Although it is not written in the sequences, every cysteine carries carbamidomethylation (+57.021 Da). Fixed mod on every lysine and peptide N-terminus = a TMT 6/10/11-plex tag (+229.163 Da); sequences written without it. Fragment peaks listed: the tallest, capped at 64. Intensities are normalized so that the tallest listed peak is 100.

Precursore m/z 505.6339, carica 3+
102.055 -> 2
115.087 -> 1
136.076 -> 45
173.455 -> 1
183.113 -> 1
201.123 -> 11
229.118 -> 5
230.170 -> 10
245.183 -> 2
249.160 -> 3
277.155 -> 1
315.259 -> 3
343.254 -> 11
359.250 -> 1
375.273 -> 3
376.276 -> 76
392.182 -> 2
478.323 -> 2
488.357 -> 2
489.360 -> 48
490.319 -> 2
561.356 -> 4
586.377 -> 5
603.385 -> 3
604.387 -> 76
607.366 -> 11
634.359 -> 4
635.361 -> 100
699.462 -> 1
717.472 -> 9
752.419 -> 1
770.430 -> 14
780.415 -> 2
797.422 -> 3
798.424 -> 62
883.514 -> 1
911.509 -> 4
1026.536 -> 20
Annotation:
m/z 376.276: y1
m/z 489.360: y2
m/z 245.183: y2^2
m/z 604.387: y3
m/z 717.472: y4
m/z 343.254: b1
m/z 635.361: b3
m/z 798.424: b4
m/z 911.509: b5
m/z 1026.536: b6
m/z 359.250: y1-NH3
m/z 586.377: y3-H2O
m/z 699.462: y4-H2O
m/z 780.415: b4-H2O
m/z 315.259: a1
m/z 478.323: a2
m/z 607.366: a3
m/z 770.430: a4
m/z 883.514: a5
m/z 201.123: int LD-CO
m/z 229.118: int LD
m/z 249.160: int YL-CO
m/z 277.155: int YL
m/z 392.182: int YLD
m/z 102.055: Imm-E
m/z 136.076: Imm-Y
m/z 230.170: tag ion
Proposed sequence: LYEYLDIK (99%)
PTMs: only the fixed ones | Molecular formula: C67[13C]8H117N11[15N]2O19 | Calculated monoisotopic mass: 1513.8798 Da | Error: +0.1 ppm | Share of listed intensity explained: 95% | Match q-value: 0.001 | Species: Homo sapiens

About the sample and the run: The sample was prepared from Homo sapiens. For digestion, trypsin was used. Peptides were fragmented with HCD and the spectra were recorded on Orbitrap Fusion.